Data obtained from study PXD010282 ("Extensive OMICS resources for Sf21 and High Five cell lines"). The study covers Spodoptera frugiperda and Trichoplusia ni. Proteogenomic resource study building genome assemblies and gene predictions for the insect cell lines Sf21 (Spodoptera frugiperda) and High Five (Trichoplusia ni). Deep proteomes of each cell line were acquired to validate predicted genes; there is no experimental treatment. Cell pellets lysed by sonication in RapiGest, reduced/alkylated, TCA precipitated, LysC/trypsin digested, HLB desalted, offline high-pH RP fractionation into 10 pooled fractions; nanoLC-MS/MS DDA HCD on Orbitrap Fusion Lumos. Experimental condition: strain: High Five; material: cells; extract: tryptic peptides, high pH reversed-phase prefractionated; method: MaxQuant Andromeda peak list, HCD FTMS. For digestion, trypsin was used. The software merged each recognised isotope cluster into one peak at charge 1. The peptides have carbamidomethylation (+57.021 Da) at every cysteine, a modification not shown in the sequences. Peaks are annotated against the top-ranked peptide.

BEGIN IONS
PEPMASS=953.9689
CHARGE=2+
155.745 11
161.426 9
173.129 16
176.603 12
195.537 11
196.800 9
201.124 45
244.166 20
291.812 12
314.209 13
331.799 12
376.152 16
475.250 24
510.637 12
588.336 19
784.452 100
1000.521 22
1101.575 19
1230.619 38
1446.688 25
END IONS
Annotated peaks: 173.13 a2; 201.12 b2; 244.17 y2; 314.21 b3; 376.15 internal-IM[+15.9949]D; 475.25 y5; 588.34 y6; 784.45 y8; 1000.52 y10; 1101.58 y11; 1230.62 y12; 1446.69 y14
Sequences that fit: {"SLIM[+15.9949]DTETTDPVLSGSPK": 0.99}
Formula: C80H135N19O32S | Calculated mass: 1905.9241 Da | Cleavages seen: 10 of 17 | Residues whose order the peaks leave open: S1-L2, D5-T6, T9-D10, P11-V12, S14-S16, P17-K18